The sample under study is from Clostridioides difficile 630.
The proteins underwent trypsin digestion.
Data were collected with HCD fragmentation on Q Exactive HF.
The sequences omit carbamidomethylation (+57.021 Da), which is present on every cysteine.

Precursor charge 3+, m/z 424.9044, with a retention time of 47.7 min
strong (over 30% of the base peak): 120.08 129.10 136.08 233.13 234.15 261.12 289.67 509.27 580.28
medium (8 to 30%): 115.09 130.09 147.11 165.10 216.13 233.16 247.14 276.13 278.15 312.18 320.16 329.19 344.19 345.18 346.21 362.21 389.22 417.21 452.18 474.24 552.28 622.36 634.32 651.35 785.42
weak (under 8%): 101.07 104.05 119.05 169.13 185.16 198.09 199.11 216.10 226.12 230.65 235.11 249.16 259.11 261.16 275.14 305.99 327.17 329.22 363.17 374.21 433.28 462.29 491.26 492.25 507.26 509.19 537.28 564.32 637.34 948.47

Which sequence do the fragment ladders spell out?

The neutral mass calculated from the precursor m/z 424.9044 and charge 3+ is 1271.691 Da.

y ions in order from the C-terminus, measured from water plus a proton (19.018):
y1 147.11: +128.09 = K
y2 234.15: +87.04 = S
y3 362.21: +128.06 = Q
y4 509.27: +147.06 = F
y5 622.36: +113.09 = L/I
y6 785.42: +163.06 = Y
y7 948.47: +163.05 = Y
MH+ minus the last y ion: 324.23 = a stretch of undetermined residues

These steps get as far as <gap 324.23>YYLFQSK, leaving the gaps open. Any L could be I.

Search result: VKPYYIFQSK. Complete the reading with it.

324.23: VKP, 324.216 by calculation
Its calculated mass is 1271.691 Da, and the precursor gives 1271.691.

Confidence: 99%
Matched peaks: 101.07 is Imm-Q; 120.08 is Imm-F; 129.10 is y1-H2O; 130.09 is y1-NH3; 136.08 is Imm-Y; 147.11 is y1; 198.09 is int(QS-H2O); 216.10 is int(QS); 216.13 is y2-H2O; 233.13 is int(PY-CO); 234.15 is y2; 261.12 is int(PY); 276.13 is int(FQ); 344.19 is y3-H2O; 345.18 is y3-NH3; 362.21 is y3; 363.17 is int(FQS); 374.21 is b6-NH3++; 389.22 is int(KPY); 491.26 is y4-H2O; 492.25 is y4-NH3; 509.27 is y4; 552.28 is int(KPYY); 622.36 is y5; 634.32 is b5-NH3; 651.35 is b5; 785.42 is y6; 948.47 is y7